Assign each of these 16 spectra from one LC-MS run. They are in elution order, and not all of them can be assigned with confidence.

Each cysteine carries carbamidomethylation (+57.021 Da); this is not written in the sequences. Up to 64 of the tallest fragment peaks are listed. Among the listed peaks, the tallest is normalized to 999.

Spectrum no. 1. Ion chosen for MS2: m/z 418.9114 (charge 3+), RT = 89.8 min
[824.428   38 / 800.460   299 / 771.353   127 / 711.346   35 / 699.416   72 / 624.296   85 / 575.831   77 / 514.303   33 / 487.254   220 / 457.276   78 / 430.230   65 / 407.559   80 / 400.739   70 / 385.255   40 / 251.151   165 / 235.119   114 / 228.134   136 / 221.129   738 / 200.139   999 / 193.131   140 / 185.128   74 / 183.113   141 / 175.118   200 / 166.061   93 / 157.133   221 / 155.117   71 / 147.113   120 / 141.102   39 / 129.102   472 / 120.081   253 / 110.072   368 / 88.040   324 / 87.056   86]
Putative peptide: NINLTIRPGEK - 0.99
Ions assigned: 87.056 is a1, 129.102 is y1-18, 147.113 is y1, 200.139 is a2, 228.134 is b2, 400.739 is y7^2, 430.230 is y4, 457.276 is y8^2, 514.303 is y9^2, 699.416 is y6, 800.460 is y7

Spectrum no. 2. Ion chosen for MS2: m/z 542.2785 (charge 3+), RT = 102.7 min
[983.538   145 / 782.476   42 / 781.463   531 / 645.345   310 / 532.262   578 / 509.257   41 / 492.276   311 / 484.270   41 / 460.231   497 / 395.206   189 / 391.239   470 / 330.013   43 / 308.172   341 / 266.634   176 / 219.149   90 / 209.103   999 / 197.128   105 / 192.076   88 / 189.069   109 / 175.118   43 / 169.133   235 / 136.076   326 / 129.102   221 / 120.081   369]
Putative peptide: VFHEEPQILHYGR - 0.90
Ions assigned: 120.081 is immonium F, 136.076 is immonium Y, 175.118 is y1, 219.149 is a2, 266.634 is y4^2, 395.206 is y3, 460.231 is y11^3, 492.276 is y8^2, 509.257 is y12^3, 532.262 is y4, 645.345 is y5, 983.538 is y8

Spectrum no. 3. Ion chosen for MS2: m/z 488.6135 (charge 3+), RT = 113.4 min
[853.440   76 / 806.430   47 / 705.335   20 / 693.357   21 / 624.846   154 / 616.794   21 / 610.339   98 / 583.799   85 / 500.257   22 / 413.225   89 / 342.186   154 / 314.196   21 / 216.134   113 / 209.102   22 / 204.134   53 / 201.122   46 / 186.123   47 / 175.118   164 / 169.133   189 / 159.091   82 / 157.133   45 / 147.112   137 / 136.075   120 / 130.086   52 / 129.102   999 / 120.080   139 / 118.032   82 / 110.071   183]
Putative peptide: SKSAVGKLFNDLGK - 0.90
Ions assigned: 120.080 is immonium F, 129.102 is y1-18, 130.086 is y1-17, 147.112 is y1, 186.123 is y2-18, 204.134 is y2, 216.134 is b2, 624.846 is y12^2, 693.357 is y6, 806.430 is y7
Likely co-fragmented peptide: RNAASQALEDSKSDIGWGHQIR (5+, m/z 488.65): 175.118 is y1, 342.186 is b3, 413.225 is b4, 500.257 is b5, 610.339 is y5, 853.440 is y7

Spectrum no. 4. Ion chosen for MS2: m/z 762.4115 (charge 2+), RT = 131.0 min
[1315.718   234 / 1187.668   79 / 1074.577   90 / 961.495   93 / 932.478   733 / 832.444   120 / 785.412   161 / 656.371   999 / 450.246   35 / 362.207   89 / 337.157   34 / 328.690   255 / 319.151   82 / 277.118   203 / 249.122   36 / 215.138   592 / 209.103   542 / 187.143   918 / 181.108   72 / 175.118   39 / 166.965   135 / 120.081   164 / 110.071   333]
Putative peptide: HAQLLEGSLTEGLR - 0.90
Ions assigned: 110.071 is immonium H, 175.118 is y1, 181.108 is a2, 187.143 is internal LT-28, 209.103 is b2, 215.138 is internal LT, 319.151 is b3-18, 337.157 is b3, 450.246 is b4, 832.444 is y8, 932.478 is b9-17, 961.495 is y9, 1074.577 is y10, 1187.668 is y11, 1315.718 is y12

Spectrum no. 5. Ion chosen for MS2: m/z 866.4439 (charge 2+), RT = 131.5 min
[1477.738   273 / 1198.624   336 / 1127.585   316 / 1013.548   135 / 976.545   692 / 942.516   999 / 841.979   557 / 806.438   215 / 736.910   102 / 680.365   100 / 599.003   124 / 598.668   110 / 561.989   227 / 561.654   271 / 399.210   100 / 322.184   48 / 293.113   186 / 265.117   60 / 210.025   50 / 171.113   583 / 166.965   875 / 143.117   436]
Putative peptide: EYLQANAPYALVSHR - 0.90
Ions assigned: 265.117 is a2, 293.113 is b2, 399.210 is y3, 942.516 is y8, 1013.548 is y9, 1127.585 is y10, 1198.624 is y11

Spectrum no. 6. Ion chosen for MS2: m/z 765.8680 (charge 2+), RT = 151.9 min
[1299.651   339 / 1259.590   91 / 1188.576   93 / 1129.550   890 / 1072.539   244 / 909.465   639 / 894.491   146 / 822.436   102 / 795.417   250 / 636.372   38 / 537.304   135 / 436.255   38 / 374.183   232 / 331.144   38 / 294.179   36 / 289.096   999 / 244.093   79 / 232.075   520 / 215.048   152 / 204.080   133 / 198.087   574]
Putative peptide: ACGLGYSADVTAAFK - 0.99
Ions assigned: 204.080 is a2, 232.075 is b2, 289.096 is b3, 294.179 is y2, 331.144 is internal CGL, 436.255 is y4, 537.304 is y5, 636.372 is y6, 822.436 is y8, 909.465 is y9, 1072.539 is y10, 1129.550 is y11, 1299.651 is y13

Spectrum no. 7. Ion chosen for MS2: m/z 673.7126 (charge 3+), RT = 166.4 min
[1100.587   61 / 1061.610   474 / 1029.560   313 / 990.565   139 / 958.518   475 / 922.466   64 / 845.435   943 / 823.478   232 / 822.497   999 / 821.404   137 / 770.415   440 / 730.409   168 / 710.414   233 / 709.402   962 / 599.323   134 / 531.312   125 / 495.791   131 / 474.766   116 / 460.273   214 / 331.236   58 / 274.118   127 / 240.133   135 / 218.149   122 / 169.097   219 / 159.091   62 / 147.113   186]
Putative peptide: LNRPLDLPAALDEQAALAK - 0.65 / INRPLDLPAALDEQAALAK - 0.30
The I/L forms fit the peaks equally well.
Ions assigned (top candidate): 147.113 is y1, 169.097 is internal PA, 218.149 is y2, 240.133 is internal PAA, 331.236 is y3, 460.273 is b8^2, 495.791 is b9^2, 531.312 is b10^2, 599.323 is y12^2, 709.402 is b6, 730.409 is y7, 822.497 is b7, 845.435 is y8, 958.518 is y9, 990.565 is b9, 1029.560 is y10, 1061.610 is b10, 1100.587 is y11

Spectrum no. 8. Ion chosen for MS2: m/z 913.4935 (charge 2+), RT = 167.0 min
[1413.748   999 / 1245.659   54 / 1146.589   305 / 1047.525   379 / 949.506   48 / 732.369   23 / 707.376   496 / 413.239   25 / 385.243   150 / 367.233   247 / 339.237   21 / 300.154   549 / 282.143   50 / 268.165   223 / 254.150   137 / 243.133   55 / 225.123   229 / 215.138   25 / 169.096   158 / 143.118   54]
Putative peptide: ELGIPAVVGCGNATQVLK - 0.90
Ions assigned: 169.096 is internal PA, 215.138 is a2, 225.123 is b2-18, 243.133 is b2, 268.165 is internal GIP, 282.143 is b3-18, 300.154 is b3, 367.233 is internal PAVV, 385.243 is a4, 413.239 is b4, 707.376 is y14^2, 1047.525 is y10, 1146.589 is y11, 1245.659 is y12, 1413.748 is y14

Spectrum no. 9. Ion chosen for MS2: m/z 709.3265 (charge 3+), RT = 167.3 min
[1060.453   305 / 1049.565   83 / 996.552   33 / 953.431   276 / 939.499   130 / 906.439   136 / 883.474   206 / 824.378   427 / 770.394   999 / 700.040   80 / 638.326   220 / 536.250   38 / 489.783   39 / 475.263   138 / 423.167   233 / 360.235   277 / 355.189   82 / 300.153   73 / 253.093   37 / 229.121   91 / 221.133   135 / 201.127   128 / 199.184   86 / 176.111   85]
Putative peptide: IIDHMFMDGLEDAYDKGR - 0.85
Ions assigned: 199.184 is a2, 253.093 is internal DH, 300.153 is internal GLE, 355.189 is y6^2, 360.235 is y3, 475.263 is y4, 638.326 is y5, 824.378 is y7, 953.431 is y8, 1060.453 is b9

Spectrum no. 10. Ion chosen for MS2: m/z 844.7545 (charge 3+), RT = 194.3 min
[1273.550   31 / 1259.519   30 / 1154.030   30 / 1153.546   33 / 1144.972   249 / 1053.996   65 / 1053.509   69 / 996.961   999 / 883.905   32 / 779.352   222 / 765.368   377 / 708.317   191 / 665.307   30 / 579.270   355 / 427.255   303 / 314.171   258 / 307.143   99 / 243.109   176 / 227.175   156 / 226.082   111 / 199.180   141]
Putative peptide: ILAELPEGTADECAEKLLPFCR - 0.60
Ions assigned: 199.180 is a2, 227.175 is b2, 314.171 is internal LAE, 427.255 is b4, 579.270 is y4, 883.905 is y15^2, 996.961 is y17^2, 1053.509 is y18^2, 1153.546 is y20^2

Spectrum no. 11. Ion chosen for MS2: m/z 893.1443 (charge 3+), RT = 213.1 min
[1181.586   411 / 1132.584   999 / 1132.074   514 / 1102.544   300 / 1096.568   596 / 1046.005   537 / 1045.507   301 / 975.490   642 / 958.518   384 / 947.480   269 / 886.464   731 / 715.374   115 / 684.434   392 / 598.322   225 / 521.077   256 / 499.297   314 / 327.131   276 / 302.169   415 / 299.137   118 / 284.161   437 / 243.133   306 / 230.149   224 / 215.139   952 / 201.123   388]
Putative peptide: SLTLANQELTQLALHDTLTDLPNR - 0.90
Ions assigned: 201.123 is b2, 284.161 is b3-18, 302.169 is b3, 499.297 is y4, 715.374 is y6, 1096.568 is y19^2, 1132.074 is y20^2, 1132.584 is y20^2 iso1, 1181.586 is y10

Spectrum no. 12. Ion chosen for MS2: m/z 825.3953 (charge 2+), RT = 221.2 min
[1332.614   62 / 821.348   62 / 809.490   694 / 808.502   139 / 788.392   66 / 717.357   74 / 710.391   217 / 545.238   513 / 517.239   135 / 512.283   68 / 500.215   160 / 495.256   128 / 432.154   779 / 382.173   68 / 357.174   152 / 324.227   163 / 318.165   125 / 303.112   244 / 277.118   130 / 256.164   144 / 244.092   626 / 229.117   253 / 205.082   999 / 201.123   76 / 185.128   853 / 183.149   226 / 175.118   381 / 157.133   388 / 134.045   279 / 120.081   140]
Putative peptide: GMNEIFELQQAALAD - 0.99
Ions assigned: 120.081 is immonium F, 134.045 is y1, 205.082 is y2, 256.164 is internal AAL, 303.112 is b3, 318.165 is y3, 357.174 is internal NEI, 432.154 is b4, 517.239 is a5, 545.238 is b5, 821.348 is b7, 1332.614 is b12

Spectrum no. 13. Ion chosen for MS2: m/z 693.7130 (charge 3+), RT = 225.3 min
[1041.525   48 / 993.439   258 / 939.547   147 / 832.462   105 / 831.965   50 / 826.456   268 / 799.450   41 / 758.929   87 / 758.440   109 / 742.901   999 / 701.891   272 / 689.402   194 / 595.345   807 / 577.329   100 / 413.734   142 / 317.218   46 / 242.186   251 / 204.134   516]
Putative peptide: (-17.03)-QELKIPEGYVLHAMVAIGK - 0.90
Ions assigned: 204.134 is y2, 242.186 is internal LK, 317.218 is y3, 413.734 is y8^2, 577.329 is b5-18, 595.345 is b5, 689.402 is y7, 742.901 is y14^2, 826.456 is y8, 939.547 is y9, 1041.525 is b9

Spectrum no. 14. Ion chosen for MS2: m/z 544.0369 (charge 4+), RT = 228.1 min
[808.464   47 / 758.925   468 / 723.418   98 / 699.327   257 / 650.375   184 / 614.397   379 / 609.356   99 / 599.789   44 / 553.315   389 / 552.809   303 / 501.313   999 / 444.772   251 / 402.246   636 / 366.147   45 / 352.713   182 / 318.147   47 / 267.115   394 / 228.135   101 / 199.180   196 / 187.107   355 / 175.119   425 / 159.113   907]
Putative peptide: SVMYAMAVHQLAEQLVQVR - 0.90
Ions assigned: 159.113 is a2, 175.119 is y1, 187.107 is b2, 228.135 is internal VQ, 318.147 is b3, 366.147 is internal MYA, 402.246 is y3, 501.313 is y4, 614.397 is y5

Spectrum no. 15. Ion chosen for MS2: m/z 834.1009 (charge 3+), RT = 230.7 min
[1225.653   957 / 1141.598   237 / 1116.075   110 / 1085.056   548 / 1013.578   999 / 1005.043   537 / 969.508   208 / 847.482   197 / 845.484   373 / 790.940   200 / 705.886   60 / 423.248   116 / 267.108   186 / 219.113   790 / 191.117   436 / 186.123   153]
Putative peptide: FALCAEDLGIGKPDPAPFLEALR - 0.90
Ions assigned: 186.123 is internal GK, 191.117 is a2, 219.113 is b2, 423.248 is y7^2, 705.886 is y13^2, 790.940 is y15^2, 845.484 is y7, 847.482 is y16^2, 969.508 is y18^2, 1005.043 is y19^2, 1013.578 is y9, 1085.056 is y20^2, 1141.598 is y21^2, 1225.653 is y11

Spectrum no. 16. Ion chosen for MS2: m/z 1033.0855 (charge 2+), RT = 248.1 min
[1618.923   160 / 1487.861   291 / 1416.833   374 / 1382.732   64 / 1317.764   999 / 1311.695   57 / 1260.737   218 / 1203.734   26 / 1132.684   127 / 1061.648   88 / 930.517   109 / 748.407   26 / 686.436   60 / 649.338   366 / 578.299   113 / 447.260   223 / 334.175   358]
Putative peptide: AVYLMAVGGAAYLVAQAIRK - 0.99
Ions assigned: 334.175 is b3, 447.260 is b4, 578.299 is b5, 649.338 is b6, 686.436 is y6, 748.407 is b7, 1061.648 is y9, 1132.684 is y10, 1203.734 is y11, 1260.737 is y12, 1317.764 is y13, 1416.833 is y14, 1487.861 is y15, 1618.923 is y16

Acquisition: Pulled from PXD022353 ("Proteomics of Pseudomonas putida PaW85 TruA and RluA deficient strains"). Taxonomy: Pseudomonas putida KT2440. Sample conditions: strain: PaW85 (KT2440 isogenic); material: whole cells; genotype: wild type; medium: M9 glucose + casamino acids; time: mid-log phase. Digested with trypsin. Measurements were performed with LTQ Orbitrap XL as the instrument.